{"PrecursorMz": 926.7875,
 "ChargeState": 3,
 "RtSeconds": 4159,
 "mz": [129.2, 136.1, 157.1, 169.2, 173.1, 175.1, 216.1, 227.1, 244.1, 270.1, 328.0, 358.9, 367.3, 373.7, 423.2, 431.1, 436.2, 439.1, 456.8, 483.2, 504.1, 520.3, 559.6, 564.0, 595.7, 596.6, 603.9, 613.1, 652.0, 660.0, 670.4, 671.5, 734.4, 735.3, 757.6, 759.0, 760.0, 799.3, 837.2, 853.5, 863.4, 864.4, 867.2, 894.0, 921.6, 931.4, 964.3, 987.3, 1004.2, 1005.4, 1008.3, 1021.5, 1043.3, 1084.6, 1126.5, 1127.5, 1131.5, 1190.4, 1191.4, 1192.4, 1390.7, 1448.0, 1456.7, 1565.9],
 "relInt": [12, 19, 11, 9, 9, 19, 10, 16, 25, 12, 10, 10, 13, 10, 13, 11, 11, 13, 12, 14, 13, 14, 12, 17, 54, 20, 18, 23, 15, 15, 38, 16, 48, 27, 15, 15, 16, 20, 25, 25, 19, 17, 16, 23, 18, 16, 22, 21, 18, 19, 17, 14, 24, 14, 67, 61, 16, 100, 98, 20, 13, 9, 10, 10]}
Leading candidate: NSQTSLGSQTPSLSSLPETEPLTTM(ox)R, 90%
Mass error: +0.6 ppm | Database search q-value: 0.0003 | Source protein: acetyl-CoA carboxylase (LOC108715603, A0A1L8HZX3) | Residues: 153-178 | Precursor neutral mass: 2777.341 Da | Order taken from the database: N1-T4, L6-S14, S15-L16, P17-E18, P21-T23, T24-M25
Peak assignments:
ion	m/z
y1-H2O	157.1
y1	175.1
y3	423.2
b4	431.1
y10^2	595.7
y6	734.4
y6 13C	735.3
y7	863.4
y8	964.3
y21^2	1131.5
y10	1190.4
y12	1390.7

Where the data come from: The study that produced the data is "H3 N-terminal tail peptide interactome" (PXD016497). The sample originates from Xenopus laevis. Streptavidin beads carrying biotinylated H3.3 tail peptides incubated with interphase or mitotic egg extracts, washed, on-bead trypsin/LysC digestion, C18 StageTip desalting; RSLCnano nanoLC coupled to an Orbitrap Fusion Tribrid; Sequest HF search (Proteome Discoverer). Sample conditions: material: egg extract; extract: biotinylated H3.3 N-terminal tail peptide pull-down, streptavidin beads. Digestion: trypsin. The data were collected using HCD fragmentation. Fragments were measured at unit resolution, so match them within 0.5 m/z.